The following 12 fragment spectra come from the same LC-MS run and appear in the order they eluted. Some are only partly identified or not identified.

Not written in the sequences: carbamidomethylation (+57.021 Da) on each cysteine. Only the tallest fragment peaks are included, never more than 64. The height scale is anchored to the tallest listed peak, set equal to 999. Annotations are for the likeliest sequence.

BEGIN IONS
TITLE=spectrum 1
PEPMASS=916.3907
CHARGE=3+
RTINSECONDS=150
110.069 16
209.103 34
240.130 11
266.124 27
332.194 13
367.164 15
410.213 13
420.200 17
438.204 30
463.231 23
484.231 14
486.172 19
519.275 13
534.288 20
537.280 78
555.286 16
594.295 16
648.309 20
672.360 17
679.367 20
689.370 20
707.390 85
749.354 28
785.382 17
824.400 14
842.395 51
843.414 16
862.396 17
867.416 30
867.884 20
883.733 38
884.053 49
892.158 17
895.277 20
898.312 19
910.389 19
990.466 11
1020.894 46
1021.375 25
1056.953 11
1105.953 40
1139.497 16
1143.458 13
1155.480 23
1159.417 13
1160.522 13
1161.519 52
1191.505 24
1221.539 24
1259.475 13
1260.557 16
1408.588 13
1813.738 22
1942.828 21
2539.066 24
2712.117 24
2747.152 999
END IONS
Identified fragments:
y_4: 332.19
y_5: 463.23
y_7: 648.31
y_8: 785.38
y_9: 842.40
y_14: 1408.59
y_20²⁺: 1020.89
y_22²⁺: 1105.95
y_23²⁺: 1155.48
y_26: 2539.07
b_2: 209.10
b_3: 266.12
b_5: 438.20
b_6: 537.28
b_7: 594.30
b_8: 707.39
y_20-H3PO4: 1942.83
y_22-H3PO4²⁺: 1056.95
b_5-H2O: 420.20
b_6-H2O: 519.28
b_8-H2O: 689.37
a_5: 410.21
prec-H3PO4³⁺: 883.73
prec-H2O³⁺: 910.39
prec: 2747.15
Imm-H: 110.07
Assignment: AHGTAVGLPSDADM(ox)GNS(ph)EVGHNAMGAGK
Match confidence: toss-up
Alternative assignments: AHGTAVGLPS(ph)DADM(ox)GNSEVGHNAMGAGK, long shot

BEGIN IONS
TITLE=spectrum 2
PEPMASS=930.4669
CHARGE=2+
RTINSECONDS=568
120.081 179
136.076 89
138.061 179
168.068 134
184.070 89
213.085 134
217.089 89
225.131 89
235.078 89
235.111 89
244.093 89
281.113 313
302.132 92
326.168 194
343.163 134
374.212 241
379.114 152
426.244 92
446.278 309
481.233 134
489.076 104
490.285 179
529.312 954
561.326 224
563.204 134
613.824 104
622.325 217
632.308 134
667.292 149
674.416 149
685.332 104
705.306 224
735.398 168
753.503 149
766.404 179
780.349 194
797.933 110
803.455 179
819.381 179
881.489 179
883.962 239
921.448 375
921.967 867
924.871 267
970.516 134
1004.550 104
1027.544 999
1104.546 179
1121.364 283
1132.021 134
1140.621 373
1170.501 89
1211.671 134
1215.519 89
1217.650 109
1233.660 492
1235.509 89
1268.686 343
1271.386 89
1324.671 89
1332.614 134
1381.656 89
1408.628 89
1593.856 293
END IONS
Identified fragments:
y_5: 529.31
y_9: 970.52
y_10: 1027.54
y_11: 1140.62
y_12: 1211.67
y_13: 1268.69
y_16: 1593.86
b_7-H3PO4: 622.33
b_8-H3PO4: 735.40
b_12-NH3: 1215.52
b_13-H3PO4: 1233.66
prec-H3PO4²⁺: 881.49
prec-H2O²⁺: 921.45
prec-NH3²⁺: 921.97
PD internal: 213.09
PDL internal: 326.17
Assignment: S(ph)VPDLGAIGDNIVPSLGR
Match confidence: very likely
Alternative assignments: -
PTMs: phosphorylation on S1 | Formula: C77H131N22O29P | Calculated monoisotopic mass: 1858.9190 Da

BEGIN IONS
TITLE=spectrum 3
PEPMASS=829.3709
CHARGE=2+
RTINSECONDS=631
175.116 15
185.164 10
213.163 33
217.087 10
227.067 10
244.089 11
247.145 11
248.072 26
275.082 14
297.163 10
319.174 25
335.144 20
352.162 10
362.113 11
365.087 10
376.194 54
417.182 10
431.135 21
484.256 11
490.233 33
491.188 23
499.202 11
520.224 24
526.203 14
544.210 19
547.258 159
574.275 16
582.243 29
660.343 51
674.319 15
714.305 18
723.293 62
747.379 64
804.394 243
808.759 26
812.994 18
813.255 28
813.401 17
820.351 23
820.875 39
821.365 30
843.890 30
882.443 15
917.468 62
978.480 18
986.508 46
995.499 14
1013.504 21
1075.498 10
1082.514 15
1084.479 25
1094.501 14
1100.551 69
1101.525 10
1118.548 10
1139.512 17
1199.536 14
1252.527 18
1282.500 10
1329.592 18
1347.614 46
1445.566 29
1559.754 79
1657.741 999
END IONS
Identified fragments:
y_1: 175.12
y_3: 319.17
y_4: 376.19
y_5: 490.23
y_6: 547.26
y_7: 660.34
y_8: 747.38
y_9: 804.39
y_10: 917.47
y_11: 1084.48
y_14: 1445.57
y_14²⁺: 723.29
b_2: 213.16
b_5: 574.28
y_11-H3PO4: 986.51
y_12-H3PO4: 1100.55
y_14-H3PO4: 1347.61
y_14-H3PO4²⁺: 674.32
b_8-H3PO4: 813.40
b_10-H3PO4: 1013.50
a_2: 185.16
prec-H2O²⁺: 820.35
prec-NH3²⁺: 820.88
prec: 1657.74
SC internal: 248.07
CN internal: 275.08
SCN internal: 362.11
Assignment: LVSCNS(ph)LGSIGNGGSR
Match confidence: near certain
Alternative assignments: -
PTMs: phosphorylation on S6 | Formula: C62H109N22O27PS | Calculated monoisotopic mass: 1656.7291 Da

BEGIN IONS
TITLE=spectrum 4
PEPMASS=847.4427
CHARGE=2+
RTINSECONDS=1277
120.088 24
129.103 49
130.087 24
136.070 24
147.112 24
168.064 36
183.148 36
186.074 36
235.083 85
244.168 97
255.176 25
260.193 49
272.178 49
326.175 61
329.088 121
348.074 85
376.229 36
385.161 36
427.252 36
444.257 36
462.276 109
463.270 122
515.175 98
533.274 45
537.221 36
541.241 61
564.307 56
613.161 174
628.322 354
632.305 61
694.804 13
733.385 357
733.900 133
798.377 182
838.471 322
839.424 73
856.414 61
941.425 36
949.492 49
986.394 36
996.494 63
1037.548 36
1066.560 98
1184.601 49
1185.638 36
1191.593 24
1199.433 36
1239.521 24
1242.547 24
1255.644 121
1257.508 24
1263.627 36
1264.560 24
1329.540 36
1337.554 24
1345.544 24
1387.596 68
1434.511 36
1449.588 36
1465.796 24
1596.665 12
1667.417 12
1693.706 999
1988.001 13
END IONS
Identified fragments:
y_1: 147.11
y_2: 244.17
y_6: 628.32
y_8: 838.47
y_10: 1037.55
y_11: 1184.60
y_12: 1255.64
y_14: 1465.80
y_14²⁺: 733.39
b_3: 326.18
b_8: 856.41
b_10: 1066.56
y_1-H2O: 129.10
y_1-NH3: 130.09
y_9-NH3: 949.49
Assignment: EVPLAM(ox)AQPIPEGTPK
Match confidence: near certain
Alternative assignments: -
PTMs: oxidation on M6 | Formula: C75H124N18O24S | Calculated monoisotopic mass: 1692.8757 Da

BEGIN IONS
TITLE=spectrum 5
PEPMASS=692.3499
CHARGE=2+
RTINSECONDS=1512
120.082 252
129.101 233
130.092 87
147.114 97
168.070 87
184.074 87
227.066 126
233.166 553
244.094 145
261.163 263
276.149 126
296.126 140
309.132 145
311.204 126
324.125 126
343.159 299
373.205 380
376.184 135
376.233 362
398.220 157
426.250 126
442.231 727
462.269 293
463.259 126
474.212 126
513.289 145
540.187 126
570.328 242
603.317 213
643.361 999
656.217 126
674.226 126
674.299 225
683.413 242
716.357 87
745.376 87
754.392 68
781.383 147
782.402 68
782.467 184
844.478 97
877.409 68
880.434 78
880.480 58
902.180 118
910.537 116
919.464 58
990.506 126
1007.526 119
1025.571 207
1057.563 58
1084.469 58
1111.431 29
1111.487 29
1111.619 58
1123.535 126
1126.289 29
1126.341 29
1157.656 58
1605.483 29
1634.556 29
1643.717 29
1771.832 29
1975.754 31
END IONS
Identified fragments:
y_1: 147.11
y_3: 373.21
y_6: 781.38
y_9: 1123.54
b_2: 261.16
b_3: 376.18
b_5: 603.32
b_7: 844.48
y_1-H2O: 129.10
y_4-H3PO4: 442.23
y_5-H3PO4: 570.33
y_6-H3PO4: 683.41
y_7-H3PO4: 782.47
y_8-H3PO4: 910.54
y_8-H2O: 990.51
y_9-H3PO4: 1025.57
y_9-H3PO4²⁺: 513.29
a_2: 233.17
prec-H3PO4²⁺: 643.36
DQ internal: 244.09
DQV internal: 343.16
Imm-F: 120.08
Assignment: FLDQVLKS(ph)PEK
Match confidence: near certain
Alternative assignments: -
PTMs: phosphorylation on S8 | Formula: C60H99N14O21P | Calculated monoisotopic mass: 1382.6847 Da

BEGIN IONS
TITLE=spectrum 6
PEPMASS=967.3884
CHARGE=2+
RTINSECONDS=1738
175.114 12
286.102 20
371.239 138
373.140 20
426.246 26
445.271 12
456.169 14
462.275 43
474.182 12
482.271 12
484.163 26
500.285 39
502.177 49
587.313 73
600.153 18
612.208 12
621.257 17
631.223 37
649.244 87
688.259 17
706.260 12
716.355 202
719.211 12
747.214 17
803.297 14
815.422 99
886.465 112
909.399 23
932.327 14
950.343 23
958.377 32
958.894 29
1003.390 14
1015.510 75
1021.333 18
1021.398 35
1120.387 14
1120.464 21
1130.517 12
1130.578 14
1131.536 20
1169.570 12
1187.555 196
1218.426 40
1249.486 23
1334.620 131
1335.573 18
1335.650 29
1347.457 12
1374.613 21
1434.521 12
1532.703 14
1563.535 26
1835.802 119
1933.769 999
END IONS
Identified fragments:
y_3: 371.24
y_4: 500.29
y_5: 587.31
y_6: 716.36
y_7: 815.42
y_8: 886.47
y_9: 1015.51
y_10: 1130.52
y_11: 1187.56
y_12: 1334.62
b_5: 600.15
b_6: 747.21
b_11: 1218.43
b_12: 1347.46
b_14: 1563.54
y_4-H2O: 482.27
y_14-H3PO4: 1532.70
b_3-H2O: 286.10
b_4-H3PO4: 373.14
b_5-H3PO4: 502.18
b_6-H3PO4: 649.24
b_7-H3PO4: 706.26
b_9-H3PO4: 950.34
b_12-H3PO4: 1249.49
prec-H2O²⁺: 958.38
prec: 1933.77
Assignment: SSES(ph)EFGDEAVESEPVR
Match confidence: toss-up
Alternative assignments: S(ph)SESEFGDEAVESEPVR, long shot; SS(ph)ESEFGDEAVESEPVR, long shot

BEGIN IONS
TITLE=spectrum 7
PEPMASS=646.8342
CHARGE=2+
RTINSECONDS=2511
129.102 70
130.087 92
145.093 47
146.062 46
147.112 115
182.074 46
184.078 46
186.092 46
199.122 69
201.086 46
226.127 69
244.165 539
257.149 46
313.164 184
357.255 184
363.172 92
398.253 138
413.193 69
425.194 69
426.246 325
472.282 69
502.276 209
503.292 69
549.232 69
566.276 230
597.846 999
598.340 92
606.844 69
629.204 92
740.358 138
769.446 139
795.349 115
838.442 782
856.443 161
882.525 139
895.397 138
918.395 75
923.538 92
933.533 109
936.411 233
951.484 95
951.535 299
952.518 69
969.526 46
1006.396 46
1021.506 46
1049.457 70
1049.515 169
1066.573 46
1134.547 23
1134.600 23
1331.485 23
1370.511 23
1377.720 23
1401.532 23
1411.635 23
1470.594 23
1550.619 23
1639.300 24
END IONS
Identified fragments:
y_1: 147.11
y_2: 244.17
y_3: 357.26
y_4: 472.28
y_7: 769.45
y_8: 882.53
b_8: 936.41
b_9: 1049.52
y_1-H2O: 129.10
y_1-NH3: 130.09
y_9-NH3: 952.52
b_2-H3PO4: 226.13
b_3-H3PO4: 313.16
b_4-H3PO4: 426.25
b_8-H3PO4: 838.44
b_8-H2O: 918.40
b_9-H3PO4: 951.54
a_9: 1021.51
prec-H3PO4²⁺: 597.85
Assignment: RS(ph)SLPSLDLPK
Match confidence: near certain
Alternative assignments: -
PTMs: phosphorylation on S2 | Formula: C53H94N15O20P | Calculated monoisotopic mass: 1291.6537 Da

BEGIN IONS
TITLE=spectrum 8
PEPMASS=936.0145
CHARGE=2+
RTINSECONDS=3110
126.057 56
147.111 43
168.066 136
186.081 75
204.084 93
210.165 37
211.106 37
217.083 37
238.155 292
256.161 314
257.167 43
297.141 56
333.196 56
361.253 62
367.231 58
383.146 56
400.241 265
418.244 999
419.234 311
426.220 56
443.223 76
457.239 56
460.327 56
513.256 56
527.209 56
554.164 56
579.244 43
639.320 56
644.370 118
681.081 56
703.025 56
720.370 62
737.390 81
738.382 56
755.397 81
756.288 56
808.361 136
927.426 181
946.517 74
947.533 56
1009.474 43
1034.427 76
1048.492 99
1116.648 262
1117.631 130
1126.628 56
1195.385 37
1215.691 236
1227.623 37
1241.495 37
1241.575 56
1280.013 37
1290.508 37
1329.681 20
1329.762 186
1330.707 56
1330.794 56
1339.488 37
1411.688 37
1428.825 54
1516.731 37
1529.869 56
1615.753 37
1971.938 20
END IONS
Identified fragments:
y_1: 147.11
y_9: 946.52
y_11: 1116.65
y_12: 1215.69
y_13: 1329.76
y_14: 1428.83
y_15: 1529.87
b_5: 443.22
b_8: 755.40
b_7-NH3: 639.32
b_8-H2O: 737.39
b_8-NH3: 738.38
Assignment: VNGATVNVGIDASNVVITK
Match confidence: very likely
Alternative assignments: -
PTMs: none | Formula: C80H139N23O28 | Calculated monoisotopic mass: 1870.0160 Da

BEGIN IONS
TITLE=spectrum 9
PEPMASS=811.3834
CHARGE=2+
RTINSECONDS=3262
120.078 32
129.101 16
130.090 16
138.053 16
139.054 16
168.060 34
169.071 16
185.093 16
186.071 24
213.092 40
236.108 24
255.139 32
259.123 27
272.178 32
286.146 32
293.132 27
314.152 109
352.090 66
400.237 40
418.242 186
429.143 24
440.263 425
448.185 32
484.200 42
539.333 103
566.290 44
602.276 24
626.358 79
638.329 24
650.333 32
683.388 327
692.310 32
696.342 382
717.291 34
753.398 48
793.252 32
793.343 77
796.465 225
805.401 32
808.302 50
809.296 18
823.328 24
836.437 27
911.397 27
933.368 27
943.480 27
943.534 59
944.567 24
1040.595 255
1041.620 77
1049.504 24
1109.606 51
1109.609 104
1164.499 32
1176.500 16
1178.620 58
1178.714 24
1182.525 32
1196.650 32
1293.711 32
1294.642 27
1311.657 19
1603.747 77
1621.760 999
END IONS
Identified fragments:
y_4: 440.26
y_5: 539.33
y_6: 626.36
y_7: 683.39
y_8: 796.47
y_9: 943.53
y_10: 1040.60
y_12: 1294.64
y_13²⁺: 696.34
b_11: 1182.53
y_11-H3PO4: 1109.61
y_12-H3PO4: 1196.65
y_13-H3PO4: 1293.71
b_5-H3PO4: 484.20
b_7-H2O: 808.30
b_11-H2O: 1164.50
prec: 1621.76
PS internal: 185.09
PSS(ph) internal: 352.09
Imm-F: 120.08
Assignment: ETPSS(ph)PFLGSVPAPR
Match confidence: very likely
Alternative assignments: ETPS(ph)SPFLGSVPAPR, long shot
PTMs: phosphorylation on S5 | Formula: C69H109N18O25P | Calculated monoisotopic mass: 1620.7549 Da

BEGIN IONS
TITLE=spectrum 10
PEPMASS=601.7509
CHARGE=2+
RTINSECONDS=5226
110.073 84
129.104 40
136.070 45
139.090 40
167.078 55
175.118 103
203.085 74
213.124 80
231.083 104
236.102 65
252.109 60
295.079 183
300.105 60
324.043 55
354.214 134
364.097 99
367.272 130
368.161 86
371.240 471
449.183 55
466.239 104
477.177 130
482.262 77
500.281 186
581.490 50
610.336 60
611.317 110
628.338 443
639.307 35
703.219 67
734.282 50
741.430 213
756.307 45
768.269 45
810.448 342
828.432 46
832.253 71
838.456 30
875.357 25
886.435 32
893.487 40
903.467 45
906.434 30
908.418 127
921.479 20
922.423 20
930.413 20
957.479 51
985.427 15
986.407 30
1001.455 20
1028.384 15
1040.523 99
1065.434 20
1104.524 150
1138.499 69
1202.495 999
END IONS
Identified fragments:
y_1: 175.12
y_3: 371.24
y_4: 500.28
y_5: 628.34
y_6: 741.43
y_7: 908.42
b_2: 295.08
b_5: 703.22
b_6: 832.25
b_8: 1028.38
y_3-NH3: 354.21
y_5-H2O: 610.34
y_5-NH3: 611.32
y_7-H3PO4: 810.45
y_8-H3PO4: 957.48
b_3-H3PO4: 364.10
b_4-H3PO4: 477.18
b_6-H3PO4: 734.28
b_8-H3PO4: 930.41
prec: 1202.50
Assignment: M(ox)M(ox)S(ph)IQEPVR
Match confidence: near certain
Alternative assignments: -
PTMs: oxidation on M1, oxidation on M2 and phosphorylation on S3 | Formula: C45H80N13O19PS2 | Calculated monoisotopic mass: 1201.4872 Da

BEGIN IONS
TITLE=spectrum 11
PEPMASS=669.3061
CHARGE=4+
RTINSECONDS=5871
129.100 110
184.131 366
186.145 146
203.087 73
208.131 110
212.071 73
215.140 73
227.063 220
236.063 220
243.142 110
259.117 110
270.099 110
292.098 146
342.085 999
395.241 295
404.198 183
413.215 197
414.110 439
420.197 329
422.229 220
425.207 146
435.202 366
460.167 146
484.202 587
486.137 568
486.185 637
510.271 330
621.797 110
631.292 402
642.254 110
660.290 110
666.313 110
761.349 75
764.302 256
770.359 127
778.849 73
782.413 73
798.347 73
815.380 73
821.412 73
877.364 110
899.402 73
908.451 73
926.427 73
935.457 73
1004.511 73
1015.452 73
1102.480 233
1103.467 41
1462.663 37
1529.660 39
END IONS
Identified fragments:
y_3: 413.22
y_4: 510.27
y_6: 764.30
y_7: 877.36
y_9: 1102.48
y_11³⁺: 435.20
b_2²⁺: 129.10
b_7: 815.38
b_9: 1015.45
b_11²⁺: 621.80
b_16²⁺: 899.40
y_6-H3PO4: 666.31
y_9-H3PO4: 1004.51
b_7-NH3: 798.35
b_8-H2O: 926.43
Assignment: KKEDNAEEANLENSPQLSS(ph)PHEK
Match confidence: likely
Alternative assignments: KKEDNAEEANLENSPQLS(ph)SPHEK, long shot

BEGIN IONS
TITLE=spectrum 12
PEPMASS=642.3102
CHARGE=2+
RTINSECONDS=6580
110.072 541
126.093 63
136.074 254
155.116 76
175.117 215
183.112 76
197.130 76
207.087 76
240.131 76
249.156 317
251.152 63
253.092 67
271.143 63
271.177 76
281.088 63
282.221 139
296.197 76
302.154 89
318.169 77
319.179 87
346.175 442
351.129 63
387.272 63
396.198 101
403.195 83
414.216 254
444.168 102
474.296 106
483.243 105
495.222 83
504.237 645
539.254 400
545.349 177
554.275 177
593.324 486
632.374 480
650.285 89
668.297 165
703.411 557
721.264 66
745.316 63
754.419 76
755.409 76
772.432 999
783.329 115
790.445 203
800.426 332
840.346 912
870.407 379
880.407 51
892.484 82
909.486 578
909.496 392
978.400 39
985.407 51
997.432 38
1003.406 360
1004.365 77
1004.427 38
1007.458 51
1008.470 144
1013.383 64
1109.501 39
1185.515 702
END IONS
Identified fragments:
y_1: 175.12
y_3: 387.27
y_4: 474.30
y_5: 545.35
y_6: 632.37
y_7: 703.41
y_8: 870.41
y_9: 1007.46
y_9²⁺: 504.24
b_3: 414.22
b_10: 1109.50
y_2-NH3: 271.18
y_8-H3PO4: 772.43
y_9-H3PO4: 909.49
b_3-H2O: 396.20
b_4-H3PO4: 483.24
b_5-H3PO4: 554.28
b_6-H2O: 721.26
b_9-H2O: 978.40
a_2: 249.16
prec-H3PO4²⁺: 593.32
IH internal: 251.15
Imm-H: 110.07
Imm-Y: 136.07
Assignment: YIHS(ph)ASASVLR
Match confidence: near certain
Alternative assignments: -
PTMs: phosphorylation on S4 | Formula: C53H87N16O19P | Calculated monoisotopic mass: 1282.6071 Da

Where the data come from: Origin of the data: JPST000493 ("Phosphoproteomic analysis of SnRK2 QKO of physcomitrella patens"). Experimental condition: organism: Physcomitrella patens. The protein sample was treated with trypsin for digestion. The mass spectrometer used for acquisition was TripleTOF 5600.